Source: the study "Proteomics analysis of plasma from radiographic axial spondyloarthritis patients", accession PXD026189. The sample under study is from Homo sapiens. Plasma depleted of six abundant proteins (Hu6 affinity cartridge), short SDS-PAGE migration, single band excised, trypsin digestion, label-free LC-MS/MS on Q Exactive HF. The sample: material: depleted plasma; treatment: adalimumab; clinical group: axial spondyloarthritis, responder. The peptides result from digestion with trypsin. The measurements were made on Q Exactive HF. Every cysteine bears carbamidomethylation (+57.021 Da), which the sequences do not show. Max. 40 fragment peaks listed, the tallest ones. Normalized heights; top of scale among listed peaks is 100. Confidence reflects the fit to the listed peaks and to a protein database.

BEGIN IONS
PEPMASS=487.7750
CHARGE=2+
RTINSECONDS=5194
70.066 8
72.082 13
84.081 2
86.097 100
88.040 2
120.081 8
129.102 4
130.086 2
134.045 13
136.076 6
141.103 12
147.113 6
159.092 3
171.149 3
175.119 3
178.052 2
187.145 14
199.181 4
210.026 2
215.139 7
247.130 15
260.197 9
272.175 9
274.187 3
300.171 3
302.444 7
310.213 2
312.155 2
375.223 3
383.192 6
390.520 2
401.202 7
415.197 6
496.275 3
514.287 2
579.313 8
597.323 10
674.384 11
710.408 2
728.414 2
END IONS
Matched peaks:
86.097  L/I immonium
247.130  y2
187.145  a2
134.045  y1
597.323  b6-18
215.139  b2
401.202  b4
383.192  b4-18
496.275  b5-18
514.287  b5
88.040  D immonium
710.408  b7-18
728.414  b7
Peptide candidates:
1) TLADLTLLD (prob. 99%)
Modifications: none | Elemental formula: C43H75N9O16 | Theoretical neutral mass: 973.5332 Da | Precursor mass error: +2.3 ppm | Share of listed intensity explained: 56% | Bonds covered: 5 of 8 | Protein: Apolipoprotein B-100 (APOB, P04114) | Order not fixed by the main ion series: T1-L2, A3-D4, T6-L7